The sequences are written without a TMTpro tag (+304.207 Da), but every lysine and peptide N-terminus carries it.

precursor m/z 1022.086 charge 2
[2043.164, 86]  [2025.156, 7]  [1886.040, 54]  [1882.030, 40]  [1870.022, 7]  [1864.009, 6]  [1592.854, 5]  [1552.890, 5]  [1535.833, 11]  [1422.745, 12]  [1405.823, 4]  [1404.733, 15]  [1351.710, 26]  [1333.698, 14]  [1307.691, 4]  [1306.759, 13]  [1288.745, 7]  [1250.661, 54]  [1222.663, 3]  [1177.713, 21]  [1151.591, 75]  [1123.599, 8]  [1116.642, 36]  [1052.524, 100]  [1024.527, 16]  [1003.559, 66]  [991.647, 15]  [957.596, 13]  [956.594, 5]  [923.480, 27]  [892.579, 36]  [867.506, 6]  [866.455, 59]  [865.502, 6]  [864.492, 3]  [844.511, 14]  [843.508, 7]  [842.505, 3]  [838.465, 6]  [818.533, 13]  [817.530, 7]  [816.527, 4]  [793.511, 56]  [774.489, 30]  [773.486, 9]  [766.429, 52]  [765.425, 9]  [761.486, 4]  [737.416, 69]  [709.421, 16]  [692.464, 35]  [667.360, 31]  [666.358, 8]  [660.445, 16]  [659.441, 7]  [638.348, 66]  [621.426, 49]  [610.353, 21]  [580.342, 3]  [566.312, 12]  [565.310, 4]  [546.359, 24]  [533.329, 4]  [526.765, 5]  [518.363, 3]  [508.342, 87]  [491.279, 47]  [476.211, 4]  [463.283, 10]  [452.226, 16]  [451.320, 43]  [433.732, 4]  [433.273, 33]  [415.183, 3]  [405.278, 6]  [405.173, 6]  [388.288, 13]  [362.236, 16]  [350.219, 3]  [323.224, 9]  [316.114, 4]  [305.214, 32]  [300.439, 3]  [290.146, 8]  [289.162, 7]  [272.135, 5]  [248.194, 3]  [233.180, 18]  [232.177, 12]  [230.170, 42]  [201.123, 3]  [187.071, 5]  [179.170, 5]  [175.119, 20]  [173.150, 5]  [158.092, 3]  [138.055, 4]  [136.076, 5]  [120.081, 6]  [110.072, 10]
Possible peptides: {"GEFVEGEVVTALGK": 0.99}
Calculated mass: 2042.1545 Da
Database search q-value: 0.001
From protein: Actin-binding LIM protein 1 (ABLIM1, O14639)
Protein positions: 162-175
Measured neutral mass: 2042.157 Da
Order not fixed by the main ion series: none
Fragment ions:
* 451.320 = y1
* 508.342 = y2
* 621.426 = y3
* 692.464 = y4
* 793.511 = y5
* 892.579 = y6
* 991.647 = y7
* 1177.713 = y9
* 1306.759 = y10
* 1405.823 = y11
* 1552.890 = y12
* 362.236 = b1
* 491.279 = b2
* 638.348 = b3
* 737.416 = b4
* 866.455 = b5
* 923.480 = b6
* 1052.524 = b7
* 1151.591 = b8
* 1250.661 = b9
* 1351.710 = b10
* 1422.745 = b11
* 1535.833 = b12
* 1592.854 = b13
* 1288.745 = y10-H2O
* 1333.698 = b10-H2O
* 1404.733 = b11-H2O
* 463.283 = a2
* 610.353 = a3
* 709.421 = a4
* 838.465 = a5
* 1024.527 = a7
* 1123.599 = a8
* 1222.663 = a9
* 2043.164 = parent
* 187.071 = internal EG
* 201.123 = internal VT
* 316.114 = internal EGE
* 415.183 = internal VEGE
* 120.081 = F immonium
* 305.214 = cleaved tag

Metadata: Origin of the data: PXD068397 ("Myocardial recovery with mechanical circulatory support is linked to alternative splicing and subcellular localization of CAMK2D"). Sample source (organism): Homo sapiens. The protease here was trypsin. The instrument used was Q Exactive HF-X. Peaks come from MaxQuant's processed lists, in which most multiply charged fragments are given as 1+.